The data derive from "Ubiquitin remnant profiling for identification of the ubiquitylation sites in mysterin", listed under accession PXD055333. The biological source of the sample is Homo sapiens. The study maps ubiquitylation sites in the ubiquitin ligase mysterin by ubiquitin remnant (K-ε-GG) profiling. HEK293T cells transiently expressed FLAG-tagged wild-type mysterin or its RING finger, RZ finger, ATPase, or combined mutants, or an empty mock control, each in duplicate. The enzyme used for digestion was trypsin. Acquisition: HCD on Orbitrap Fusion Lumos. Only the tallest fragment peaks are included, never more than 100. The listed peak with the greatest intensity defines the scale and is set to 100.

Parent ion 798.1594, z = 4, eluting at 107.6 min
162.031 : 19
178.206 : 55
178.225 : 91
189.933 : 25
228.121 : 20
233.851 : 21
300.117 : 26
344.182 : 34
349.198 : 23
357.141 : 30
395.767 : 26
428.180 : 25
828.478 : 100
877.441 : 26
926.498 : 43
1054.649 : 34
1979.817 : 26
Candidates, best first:
#1 [Acetyl]-GEAGAGAGASGGPEASPEAEVVK[GG]LLPFLAPGAR: 0.60
Fragment ions: 828.478 = y8, 1054.649 = y10, 357.141 = b4, 300.117 = b3, 428.180 = b5